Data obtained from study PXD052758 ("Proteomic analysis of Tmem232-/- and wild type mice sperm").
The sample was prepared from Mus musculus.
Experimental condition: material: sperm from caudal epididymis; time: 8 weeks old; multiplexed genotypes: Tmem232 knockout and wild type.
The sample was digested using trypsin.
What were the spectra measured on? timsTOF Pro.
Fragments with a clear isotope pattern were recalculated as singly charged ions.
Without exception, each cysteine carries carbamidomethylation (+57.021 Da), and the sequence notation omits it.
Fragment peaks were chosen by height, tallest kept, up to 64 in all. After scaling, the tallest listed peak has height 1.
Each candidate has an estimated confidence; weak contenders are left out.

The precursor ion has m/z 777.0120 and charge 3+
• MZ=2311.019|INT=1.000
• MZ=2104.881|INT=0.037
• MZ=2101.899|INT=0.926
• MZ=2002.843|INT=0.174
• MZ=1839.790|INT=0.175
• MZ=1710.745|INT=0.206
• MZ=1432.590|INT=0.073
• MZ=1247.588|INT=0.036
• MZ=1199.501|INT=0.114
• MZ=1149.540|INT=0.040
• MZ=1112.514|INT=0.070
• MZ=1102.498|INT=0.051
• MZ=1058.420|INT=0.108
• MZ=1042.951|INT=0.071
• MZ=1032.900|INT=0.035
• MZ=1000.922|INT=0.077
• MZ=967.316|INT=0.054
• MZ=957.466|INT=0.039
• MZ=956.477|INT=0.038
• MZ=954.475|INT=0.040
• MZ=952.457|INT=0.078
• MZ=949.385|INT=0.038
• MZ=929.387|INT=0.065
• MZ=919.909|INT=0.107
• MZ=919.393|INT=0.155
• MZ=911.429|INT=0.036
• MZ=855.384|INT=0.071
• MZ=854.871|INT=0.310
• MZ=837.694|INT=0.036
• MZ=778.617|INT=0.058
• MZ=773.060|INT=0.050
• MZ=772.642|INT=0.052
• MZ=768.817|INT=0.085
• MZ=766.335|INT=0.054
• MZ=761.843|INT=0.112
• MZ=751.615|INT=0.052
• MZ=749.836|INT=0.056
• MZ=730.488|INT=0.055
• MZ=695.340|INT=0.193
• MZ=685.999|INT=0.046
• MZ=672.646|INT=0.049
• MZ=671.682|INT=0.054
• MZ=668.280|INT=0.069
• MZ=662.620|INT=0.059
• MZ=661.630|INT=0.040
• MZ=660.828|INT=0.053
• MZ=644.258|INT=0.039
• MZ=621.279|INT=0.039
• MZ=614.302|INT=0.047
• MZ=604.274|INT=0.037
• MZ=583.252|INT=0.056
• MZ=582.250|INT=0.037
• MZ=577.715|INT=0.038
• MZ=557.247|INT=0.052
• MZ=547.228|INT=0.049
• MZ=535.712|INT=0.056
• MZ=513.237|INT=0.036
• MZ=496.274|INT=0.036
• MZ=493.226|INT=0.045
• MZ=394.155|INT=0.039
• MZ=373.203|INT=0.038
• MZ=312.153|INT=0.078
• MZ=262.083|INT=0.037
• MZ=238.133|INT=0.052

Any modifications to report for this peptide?
No, nothing to report.

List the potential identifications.
QVTYEGECHLCSGILYEDR
Confidence in the match: 99%

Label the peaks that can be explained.
2101.90  y17
854.87  y14^2
695.34  y5
919.39  y15^2
1199.50  b10-H2O
761.84  y12^2
312.15  b3-NH3
952.46  y8
1000.92  y16^2
1042.95  y17-NH3^2
1112.51  y9
493.23  internal VTYE
621.28  b5
949.39  b8-H2O
582.25  y4